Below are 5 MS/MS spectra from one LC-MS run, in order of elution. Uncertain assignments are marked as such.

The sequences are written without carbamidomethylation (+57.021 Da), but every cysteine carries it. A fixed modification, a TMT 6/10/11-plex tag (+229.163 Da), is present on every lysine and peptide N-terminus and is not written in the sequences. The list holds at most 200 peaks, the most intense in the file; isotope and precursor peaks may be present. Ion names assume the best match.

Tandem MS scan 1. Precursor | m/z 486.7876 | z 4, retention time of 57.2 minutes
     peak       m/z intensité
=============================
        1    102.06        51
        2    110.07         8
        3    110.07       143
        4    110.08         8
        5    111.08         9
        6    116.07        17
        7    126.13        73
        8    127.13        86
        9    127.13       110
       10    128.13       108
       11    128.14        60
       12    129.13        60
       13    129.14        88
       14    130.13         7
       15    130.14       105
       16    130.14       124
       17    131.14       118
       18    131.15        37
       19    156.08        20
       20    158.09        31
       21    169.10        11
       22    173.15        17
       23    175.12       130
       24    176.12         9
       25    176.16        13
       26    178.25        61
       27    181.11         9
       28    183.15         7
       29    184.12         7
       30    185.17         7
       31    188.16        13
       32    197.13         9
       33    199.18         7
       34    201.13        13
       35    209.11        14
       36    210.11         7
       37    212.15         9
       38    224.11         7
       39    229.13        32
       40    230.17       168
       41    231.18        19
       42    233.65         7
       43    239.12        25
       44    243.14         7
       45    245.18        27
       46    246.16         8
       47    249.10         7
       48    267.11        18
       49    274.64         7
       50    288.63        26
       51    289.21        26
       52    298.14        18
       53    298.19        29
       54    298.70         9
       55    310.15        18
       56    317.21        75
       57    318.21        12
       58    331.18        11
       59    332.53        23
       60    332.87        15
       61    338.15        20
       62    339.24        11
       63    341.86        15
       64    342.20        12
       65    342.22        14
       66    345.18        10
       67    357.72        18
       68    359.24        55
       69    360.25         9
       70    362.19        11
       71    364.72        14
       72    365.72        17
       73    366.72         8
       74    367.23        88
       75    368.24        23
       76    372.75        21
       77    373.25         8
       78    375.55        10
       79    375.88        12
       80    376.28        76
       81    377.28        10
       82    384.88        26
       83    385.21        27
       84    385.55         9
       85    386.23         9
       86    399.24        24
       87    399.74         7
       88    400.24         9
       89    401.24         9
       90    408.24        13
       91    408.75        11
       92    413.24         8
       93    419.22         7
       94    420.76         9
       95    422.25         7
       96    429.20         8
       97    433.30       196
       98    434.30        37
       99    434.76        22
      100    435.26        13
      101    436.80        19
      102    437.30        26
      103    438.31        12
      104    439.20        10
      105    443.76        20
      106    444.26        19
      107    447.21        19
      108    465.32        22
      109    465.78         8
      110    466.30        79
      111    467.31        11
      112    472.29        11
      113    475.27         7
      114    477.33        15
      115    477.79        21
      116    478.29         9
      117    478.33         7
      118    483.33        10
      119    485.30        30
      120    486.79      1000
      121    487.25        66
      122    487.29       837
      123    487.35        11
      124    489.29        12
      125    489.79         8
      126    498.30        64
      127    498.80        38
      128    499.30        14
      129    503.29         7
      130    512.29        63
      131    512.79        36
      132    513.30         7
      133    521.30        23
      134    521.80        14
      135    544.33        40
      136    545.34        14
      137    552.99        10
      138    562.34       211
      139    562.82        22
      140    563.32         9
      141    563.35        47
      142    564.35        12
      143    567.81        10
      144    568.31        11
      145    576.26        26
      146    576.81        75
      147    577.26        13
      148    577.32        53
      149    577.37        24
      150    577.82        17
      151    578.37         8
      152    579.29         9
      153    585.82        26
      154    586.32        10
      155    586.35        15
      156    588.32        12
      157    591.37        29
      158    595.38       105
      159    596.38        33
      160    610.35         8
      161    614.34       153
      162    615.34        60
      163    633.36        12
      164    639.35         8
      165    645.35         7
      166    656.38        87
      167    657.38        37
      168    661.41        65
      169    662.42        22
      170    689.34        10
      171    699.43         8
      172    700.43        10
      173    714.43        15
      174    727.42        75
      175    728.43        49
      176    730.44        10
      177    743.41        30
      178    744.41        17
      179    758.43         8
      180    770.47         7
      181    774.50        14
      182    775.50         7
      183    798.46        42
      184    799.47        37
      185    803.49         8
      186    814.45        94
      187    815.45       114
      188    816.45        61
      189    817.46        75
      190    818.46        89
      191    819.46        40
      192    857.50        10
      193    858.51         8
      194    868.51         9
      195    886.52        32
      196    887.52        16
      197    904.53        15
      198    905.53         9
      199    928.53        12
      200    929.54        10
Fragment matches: none
Interpretation: not identified
Observed mass: 1943.121 Da

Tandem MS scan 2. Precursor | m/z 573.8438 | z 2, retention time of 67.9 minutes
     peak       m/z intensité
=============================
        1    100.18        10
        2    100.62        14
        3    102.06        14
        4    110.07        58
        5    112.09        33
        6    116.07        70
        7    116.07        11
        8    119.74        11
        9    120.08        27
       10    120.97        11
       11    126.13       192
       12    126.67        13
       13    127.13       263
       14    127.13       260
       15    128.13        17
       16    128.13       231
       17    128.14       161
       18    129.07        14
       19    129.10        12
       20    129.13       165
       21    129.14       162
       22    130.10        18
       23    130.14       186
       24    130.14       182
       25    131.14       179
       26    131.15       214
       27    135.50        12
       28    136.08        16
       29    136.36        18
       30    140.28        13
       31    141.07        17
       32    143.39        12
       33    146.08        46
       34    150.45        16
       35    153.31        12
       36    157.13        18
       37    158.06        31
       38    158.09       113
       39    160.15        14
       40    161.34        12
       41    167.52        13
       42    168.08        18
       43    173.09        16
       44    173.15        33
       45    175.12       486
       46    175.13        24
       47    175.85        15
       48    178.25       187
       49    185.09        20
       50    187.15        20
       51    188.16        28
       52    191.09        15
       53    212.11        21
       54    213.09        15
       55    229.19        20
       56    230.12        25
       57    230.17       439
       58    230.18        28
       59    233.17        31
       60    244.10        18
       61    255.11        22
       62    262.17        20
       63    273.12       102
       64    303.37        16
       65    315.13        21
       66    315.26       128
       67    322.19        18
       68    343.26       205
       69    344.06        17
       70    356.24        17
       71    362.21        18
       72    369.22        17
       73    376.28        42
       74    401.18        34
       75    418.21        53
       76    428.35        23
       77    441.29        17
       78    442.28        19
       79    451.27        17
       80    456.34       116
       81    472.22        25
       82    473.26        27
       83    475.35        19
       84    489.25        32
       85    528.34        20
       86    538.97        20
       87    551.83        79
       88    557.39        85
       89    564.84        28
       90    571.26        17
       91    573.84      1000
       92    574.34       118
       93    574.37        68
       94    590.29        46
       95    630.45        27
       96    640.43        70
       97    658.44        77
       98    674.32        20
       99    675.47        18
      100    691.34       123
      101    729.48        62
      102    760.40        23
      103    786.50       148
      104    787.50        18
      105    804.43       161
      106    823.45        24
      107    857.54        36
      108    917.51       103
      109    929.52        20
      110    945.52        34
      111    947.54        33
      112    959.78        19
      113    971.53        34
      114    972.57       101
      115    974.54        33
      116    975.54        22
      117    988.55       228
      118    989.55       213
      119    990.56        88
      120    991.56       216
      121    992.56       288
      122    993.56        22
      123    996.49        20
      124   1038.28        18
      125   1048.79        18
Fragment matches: 175.12 [y1 +R], 418.21 [y4 +GAD], 489.25 [y5 +A], 590.29 [y6 +T], 691.34 [y7 +T], 804.43 [y8 +I], 343.26 [b1 +L], 456.34 [b2 +I], 557.39 [b3 +T], 658.44 [b4 +T], 729.48 [b5 +A], 786.50 [b6 +G], 857.54 [b7 +A], 972.57 [b8 +D], 158.09 [y1-17], 273.12 [y2-17], 401.18 [y4-17], 472.22 [y5-17], 674.32 [y7-17], 640.43 [b4-18], 315.26 [a1], 428.35 [a2], 630.45 [a4], 564.84 [p-18^2+], 573.84 [p^2+], 129.07 [int AG], 173.09 [int TA], 212.11 [int TAG-18], 230.12 [int TAG], 244.10 [int GAD], 315.13 [int AGAD], 112.09 [imm(R-17)], 230.17 [tag ion], 126.13 [reporter], 127.13 [reporter], 127.13 [reporter], 128.13 [reporter], 128.13 [reporter], 128.14 [reporter], 129.13 [reporter], 129.14 [reporter], 130.14 [reporter], 130.14 [reporter], 131.14 [reporter], 131.15 [reporter], 574.34 [p^2+ isotope], 787.50 [b6 isotope]
Interpretation: LITTAGADR
Estimated probability: 0.99
Not ruled out: none close
Formula: C46[13C]4H88N13[15N]O16; Explained intensity: 68%; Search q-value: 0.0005; Observed mass: 1145.673 Da; Termini: one end was not made by the enzyme

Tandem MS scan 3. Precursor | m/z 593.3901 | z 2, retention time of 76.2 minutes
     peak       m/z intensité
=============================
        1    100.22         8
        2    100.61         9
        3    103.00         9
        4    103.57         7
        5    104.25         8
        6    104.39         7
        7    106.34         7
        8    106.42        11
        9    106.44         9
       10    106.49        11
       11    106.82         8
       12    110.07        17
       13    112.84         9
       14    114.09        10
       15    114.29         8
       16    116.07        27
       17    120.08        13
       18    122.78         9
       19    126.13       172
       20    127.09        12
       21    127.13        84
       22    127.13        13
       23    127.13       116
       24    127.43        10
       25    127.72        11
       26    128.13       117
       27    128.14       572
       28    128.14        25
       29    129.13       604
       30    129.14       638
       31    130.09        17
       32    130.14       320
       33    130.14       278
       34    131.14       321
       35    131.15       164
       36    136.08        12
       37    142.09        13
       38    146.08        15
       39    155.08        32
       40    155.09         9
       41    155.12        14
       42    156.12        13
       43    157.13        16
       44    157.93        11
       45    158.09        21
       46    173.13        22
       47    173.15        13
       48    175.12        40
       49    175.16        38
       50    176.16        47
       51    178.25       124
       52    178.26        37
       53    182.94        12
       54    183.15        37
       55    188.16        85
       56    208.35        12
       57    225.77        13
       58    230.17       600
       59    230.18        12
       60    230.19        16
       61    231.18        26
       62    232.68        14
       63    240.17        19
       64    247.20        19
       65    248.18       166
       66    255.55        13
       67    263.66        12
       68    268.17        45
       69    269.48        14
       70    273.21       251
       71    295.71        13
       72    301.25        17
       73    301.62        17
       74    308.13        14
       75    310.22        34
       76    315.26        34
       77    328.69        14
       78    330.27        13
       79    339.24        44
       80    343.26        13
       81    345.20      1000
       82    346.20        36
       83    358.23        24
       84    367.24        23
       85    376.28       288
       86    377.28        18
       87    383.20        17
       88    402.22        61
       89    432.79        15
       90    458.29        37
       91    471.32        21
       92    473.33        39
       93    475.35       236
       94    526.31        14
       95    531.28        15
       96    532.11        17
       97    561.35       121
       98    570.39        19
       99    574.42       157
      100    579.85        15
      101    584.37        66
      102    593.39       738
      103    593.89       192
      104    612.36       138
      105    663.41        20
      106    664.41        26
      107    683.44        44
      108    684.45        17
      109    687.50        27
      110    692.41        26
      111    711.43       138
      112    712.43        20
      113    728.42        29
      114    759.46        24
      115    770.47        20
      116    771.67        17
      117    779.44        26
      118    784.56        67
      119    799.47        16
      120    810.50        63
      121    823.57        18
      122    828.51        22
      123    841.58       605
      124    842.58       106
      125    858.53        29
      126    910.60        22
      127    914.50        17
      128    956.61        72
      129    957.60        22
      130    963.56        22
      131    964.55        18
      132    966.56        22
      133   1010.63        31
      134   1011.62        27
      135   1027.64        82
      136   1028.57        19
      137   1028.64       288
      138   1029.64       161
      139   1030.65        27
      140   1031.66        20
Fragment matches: 376.28 [y1 +K], 475.35 [y2 +V], 574.42 [y3 +V], 687.50 [y4 +I], 784.56 [y5 +P], 841.58 [y6 +G], 345.20 [b1 +N(deam)], 402.22 [b2 +G], 612.36 [b4 +PI], 711.43 [b5 +V], 810.50 [b6 +V], 584.37 [a4], 683.44 [a5], 593.39 [p^2+], 127.09 [int GP-28], 155.08 [int GP], 268.17 [int GPI], 310.22 [int PIV], 367.24 [int GPIV], 230.17 [tag ion], 126.13 [reporter], 127.13 [reporter], 127.13 [reporter], 127.13 [reporter], 128.13 [reporter], 128.14 [reporter], 128.14 [reporter], 129.13 [reporter], 129.14 [reporter], 130.14 [reporter], 130.14 [reporter], 131.14 [reporter], 131.15 [reporter], 231.18 [tag ion isotope], 346.20 [b1 isotope], 377.28 [y1 isotope], 593.89 [p^2+ isotope], 712.43 [b5 isotope], 842.58 [y6 isotope]
Interpretation: N(deam)GPIVVK
Estimated probability: 0.99
Not ruled out: none close
Formula: C49[13C]8H98N10[15N]2O14; Explained intensity: 73%; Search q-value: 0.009; Observed mass: 1184.766 Da

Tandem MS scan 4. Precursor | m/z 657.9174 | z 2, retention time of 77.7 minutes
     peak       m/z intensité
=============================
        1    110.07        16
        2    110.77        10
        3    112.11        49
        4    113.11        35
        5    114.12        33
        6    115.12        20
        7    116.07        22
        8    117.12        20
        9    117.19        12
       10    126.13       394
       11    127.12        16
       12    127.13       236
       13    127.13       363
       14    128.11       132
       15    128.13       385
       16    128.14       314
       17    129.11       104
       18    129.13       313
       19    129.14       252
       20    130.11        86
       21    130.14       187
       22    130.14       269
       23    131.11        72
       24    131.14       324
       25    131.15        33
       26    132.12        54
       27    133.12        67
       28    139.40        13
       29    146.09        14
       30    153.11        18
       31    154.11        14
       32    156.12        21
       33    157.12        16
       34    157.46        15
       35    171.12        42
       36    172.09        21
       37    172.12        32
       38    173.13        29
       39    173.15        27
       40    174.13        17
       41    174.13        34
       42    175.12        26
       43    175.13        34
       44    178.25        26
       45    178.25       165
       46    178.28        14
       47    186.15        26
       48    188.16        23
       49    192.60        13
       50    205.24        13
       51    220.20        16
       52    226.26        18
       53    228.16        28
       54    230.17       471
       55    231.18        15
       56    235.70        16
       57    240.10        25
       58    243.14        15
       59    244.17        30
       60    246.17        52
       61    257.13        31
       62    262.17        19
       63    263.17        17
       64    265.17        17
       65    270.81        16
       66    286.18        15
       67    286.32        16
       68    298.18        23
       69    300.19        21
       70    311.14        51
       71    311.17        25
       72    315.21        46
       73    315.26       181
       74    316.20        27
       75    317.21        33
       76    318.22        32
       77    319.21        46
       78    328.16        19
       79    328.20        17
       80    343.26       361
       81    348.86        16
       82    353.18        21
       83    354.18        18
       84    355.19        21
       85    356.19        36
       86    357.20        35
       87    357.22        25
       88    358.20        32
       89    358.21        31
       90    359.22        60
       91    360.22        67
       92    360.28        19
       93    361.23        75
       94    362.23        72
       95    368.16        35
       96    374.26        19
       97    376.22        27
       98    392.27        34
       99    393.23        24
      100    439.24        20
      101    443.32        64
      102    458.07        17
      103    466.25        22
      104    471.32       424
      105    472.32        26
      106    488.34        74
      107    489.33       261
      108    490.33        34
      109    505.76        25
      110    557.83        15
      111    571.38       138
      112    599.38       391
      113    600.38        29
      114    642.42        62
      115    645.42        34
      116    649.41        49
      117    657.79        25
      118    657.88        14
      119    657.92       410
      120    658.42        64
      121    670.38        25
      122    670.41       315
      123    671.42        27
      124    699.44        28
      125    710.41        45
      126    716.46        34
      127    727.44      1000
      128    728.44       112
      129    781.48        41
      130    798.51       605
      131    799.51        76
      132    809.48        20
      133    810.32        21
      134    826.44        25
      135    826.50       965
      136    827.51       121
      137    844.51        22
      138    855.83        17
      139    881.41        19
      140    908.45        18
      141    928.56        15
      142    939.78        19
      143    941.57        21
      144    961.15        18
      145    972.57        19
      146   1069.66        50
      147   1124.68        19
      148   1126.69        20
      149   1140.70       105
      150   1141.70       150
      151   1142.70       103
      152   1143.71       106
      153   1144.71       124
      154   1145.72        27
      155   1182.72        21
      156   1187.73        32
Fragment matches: 489.33 [y2 +P(ox)K], 645.42 [y4 +GV], 716.46 [y5 +A], 844.51 [y6 +Q], 972.57 [y7 +Q], 343.26 [b1 +L], 471.32 [b2 +Q], 599.38 [b3 +Q], 670.41 [b4 +A], 727.44 [b5 +G], 826.50 [b6 +V], 710.41 [b5-17], 809.48 [b6-17], 315.26 [a1], 443.32 [a2], 571.38 [a3], 642.42 [a4], 699.44 [a5], 798.51 [a6], 649.41 [p-17^2+], 657.92 [p^2+], 257.13 [int QQ], 328.16 [int QQA], 230.17 [tag ion], 126.13 [reporter], 127.12 [reporter], 127.13 [reporter], 127.13 [reporter], 128.13 [reporter], 128.14 [reporter], 129.13 [reporter], 129.14 [reporter], 130.14 [reporter], 130.14 [reporter], 131.14 [reporter], 131.15 [reporter], 231.18 [tag ion isotope], 472.32 [b2 isotope], 490.33 [y2 isotope], 600.38 [b3 isotope], 658.42 [p^2+ isotope], 671.42 [b4 isotope], 728.44 [b5 isotope], 799.51 [a6 isotope], 827.51 [b6 isotope]
Interpretation: LQQAGVP(ox)K
Estimated probability: 0.90
Not ruled out: none close
Formula: C53[13C]8H105N13[15N]2O16; Explained intensity: 71%; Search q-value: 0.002; Observed mass: 1313.820 Da

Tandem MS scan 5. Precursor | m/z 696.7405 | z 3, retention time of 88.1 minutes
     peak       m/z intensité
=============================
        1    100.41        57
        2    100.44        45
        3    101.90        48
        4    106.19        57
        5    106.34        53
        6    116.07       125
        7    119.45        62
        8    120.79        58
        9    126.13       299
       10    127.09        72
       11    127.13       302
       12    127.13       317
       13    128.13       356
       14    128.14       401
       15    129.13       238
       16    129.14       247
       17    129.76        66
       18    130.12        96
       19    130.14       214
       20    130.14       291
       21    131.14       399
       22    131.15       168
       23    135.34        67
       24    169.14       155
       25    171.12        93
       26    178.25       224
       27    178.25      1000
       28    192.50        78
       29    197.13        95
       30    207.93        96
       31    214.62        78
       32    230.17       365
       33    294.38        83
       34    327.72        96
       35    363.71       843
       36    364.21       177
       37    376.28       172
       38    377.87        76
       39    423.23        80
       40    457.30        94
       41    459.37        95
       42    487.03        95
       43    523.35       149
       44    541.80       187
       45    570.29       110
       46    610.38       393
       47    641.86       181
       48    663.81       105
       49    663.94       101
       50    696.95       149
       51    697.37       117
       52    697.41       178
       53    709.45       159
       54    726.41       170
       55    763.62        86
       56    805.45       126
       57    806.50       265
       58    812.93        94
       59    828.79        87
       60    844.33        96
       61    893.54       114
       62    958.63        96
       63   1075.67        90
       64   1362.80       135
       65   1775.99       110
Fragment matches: 376.28 [y1 +K], 523.35 [y2 +F], 610.38 [y3 +S], 709.45 [y4 +V], 806.50 [y5 +P], 893.54 [y6 +S], 1362.80 [y11], 726.41 [b4], 363.71 [b4^2+], 541.80 [b8^2+], 641.86 [b10^2+ +IS], 230.17 [tag ion], 126.13 [reporter], 127.13 [reporter], 127.13 [reporter], 128.13 [reporter], 128.14 [reporter], 129.13 [reporter], 129.14 [reporter], 130.14 [reporter], 130.14 [reporter], 131.14 [reporter], 131.15 [reporter], 364.21 [b4^2+ isotope]
Interpretation: QRPN(deam)GIGEISPVSFK
Estimated probability: 0.90
Not ruled out: Q(deam)RPNGIGEISPVSFK, 0.05
Formula: C88[13C]8H156N22[15N]2O27; Explained intensity: 58%; Observed mass: 2087.200 Da

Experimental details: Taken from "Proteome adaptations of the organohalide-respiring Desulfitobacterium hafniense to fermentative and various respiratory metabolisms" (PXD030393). The biological material was derived from Desulfitobacterium hafniense DCB-2. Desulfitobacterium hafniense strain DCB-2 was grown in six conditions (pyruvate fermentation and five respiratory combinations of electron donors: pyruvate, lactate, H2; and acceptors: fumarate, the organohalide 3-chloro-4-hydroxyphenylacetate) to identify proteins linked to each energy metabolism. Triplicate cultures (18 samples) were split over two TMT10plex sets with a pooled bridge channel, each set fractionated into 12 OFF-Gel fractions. The sample: strain: DCB-2; material: cells; extract: OFF-Gel peptide fraction; fraction: 08. The digesting enzyme was trypsin. The peptide ions were fragmented by HCD; the mass spectrometer was Orbitrap Fusion Lumos.